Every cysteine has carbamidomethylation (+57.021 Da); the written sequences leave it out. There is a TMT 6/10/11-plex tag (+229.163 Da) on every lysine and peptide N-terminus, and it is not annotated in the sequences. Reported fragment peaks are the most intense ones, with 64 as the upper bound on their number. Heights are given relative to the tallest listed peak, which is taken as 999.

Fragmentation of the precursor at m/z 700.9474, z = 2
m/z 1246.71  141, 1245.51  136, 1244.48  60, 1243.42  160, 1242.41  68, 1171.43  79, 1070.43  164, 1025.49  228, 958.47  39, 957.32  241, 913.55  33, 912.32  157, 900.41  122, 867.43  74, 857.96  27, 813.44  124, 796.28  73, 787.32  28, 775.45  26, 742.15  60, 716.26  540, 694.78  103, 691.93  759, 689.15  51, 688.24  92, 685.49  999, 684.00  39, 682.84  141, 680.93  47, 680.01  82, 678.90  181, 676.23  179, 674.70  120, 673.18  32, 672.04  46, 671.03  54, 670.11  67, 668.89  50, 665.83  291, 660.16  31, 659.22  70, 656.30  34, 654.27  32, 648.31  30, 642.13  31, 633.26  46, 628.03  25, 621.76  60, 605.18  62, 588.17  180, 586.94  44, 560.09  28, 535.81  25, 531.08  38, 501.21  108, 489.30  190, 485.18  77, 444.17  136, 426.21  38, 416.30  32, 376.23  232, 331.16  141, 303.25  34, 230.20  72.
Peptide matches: {"TLGSQPVLK": "secure"}
Molecular formula: C58[13C]8H115N13[15N]2O17
Precursor mass error: -0.1 ppm
Share of listed intensity explained: 59%
Bonds covered: 6 of 8
Measured neutral mass: 1399.880 Da
Peak assignments:
y4	685.49
parent-H2O++	691.93
b5	716.26
y7	957.32
y1	376.23
b8	1025.49
y2	489.30
b4 or y3	588.17
y8	1070.43
b7	912.32
b1	331.16
b2	444.17
y5 or b6	813.44
y6	900.41
b3	501.21
a5	688.24
y7 isotope	958.47
b2-H2O	426.21
a1	303.25
a2	416.30
y8++	535.81

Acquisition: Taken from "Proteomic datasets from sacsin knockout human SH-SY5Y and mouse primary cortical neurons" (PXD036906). The sample was prepared from Mus musculus. Digestion: trypsin. Method used for fragmentation: CID. Expect fragment mass errors of up to 0.5 m/z.